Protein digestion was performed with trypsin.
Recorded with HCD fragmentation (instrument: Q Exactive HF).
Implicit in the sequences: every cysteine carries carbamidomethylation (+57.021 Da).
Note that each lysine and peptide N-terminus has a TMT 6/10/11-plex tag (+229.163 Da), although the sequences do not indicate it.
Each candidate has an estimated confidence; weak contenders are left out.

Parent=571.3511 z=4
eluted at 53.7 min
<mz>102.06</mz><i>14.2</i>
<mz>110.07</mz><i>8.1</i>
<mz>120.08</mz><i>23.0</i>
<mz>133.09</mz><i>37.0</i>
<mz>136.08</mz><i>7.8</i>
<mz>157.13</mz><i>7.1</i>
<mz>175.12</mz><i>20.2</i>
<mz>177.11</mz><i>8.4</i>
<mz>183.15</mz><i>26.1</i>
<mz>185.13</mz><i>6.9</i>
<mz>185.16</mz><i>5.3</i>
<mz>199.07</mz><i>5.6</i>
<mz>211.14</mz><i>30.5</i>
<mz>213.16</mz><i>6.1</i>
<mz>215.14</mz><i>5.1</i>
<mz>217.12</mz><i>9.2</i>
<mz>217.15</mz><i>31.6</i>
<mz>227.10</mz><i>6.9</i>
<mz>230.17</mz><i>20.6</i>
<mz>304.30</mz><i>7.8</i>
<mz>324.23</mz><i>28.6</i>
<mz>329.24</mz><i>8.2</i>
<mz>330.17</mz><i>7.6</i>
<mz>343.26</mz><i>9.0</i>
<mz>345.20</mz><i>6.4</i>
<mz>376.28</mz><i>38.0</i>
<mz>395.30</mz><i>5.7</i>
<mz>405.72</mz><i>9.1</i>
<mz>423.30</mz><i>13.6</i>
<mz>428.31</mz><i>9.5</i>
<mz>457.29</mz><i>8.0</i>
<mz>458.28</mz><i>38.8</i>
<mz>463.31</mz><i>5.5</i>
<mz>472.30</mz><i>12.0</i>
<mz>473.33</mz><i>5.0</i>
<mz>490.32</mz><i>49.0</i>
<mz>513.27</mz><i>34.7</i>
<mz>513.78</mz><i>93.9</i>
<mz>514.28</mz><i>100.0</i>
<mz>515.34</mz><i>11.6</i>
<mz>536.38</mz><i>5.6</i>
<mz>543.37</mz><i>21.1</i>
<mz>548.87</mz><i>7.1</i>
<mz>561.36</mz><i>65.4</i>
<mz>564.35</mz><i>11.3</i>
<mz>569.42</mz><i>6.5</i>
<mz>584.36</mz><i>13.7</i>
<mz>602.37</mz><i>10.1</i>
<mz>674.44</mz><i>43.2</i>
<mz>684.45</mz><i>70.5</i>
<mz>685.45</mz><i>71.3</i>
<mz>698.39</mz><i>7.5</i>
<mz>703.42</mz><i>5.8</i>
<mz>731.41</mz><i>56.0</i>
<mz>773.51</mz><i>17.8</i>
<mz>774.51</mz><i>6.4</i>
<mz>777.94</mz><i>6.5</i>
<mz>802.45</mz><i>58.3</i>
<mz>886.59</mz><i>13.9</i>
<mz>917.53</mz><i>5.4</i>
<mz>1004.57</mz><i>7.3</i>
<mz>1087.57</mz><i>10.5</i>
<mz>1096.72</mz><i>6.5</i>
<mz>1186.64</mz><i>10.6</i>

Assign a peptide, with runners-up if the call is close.
  VVSSEALDGVPILVLANK (99%)

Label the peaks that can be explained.
376.28: y(1)
490.32: y(2)
561.36: y(3)
674.44: y(4)
773.51: y(5)
886.59: y(6)
1096.72: y(8)
548.87: y(8)^2
329.24: b(1)
428.31: b(2)
515.34: b(3)
602.37: b(4)
731.41: b(5)
802.45: b(6)
1087.57: b(9)
1186.64: b(10)
584.36: b(4)-H2O
703.42: a(5)
324.23: int(PIL)
423.30: int(VPIL)
536.38: int(PILVL)
102.06: Imm-E
230.17: intact tag

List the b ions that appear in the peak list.
b1, b2, b3, b4, b5, b6, b9 and b10.

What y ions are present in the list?
y1, y2, y3, y4, y5, y6 and y8.

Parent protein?
ADP-ribosylation factor-related protein 1 (Arfrp1, Q63055), residues 118 to 135.

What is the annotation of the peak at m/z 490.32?
m/z 490.32 is due to y(2), that is, the last 2 residues (NK), charge 1+.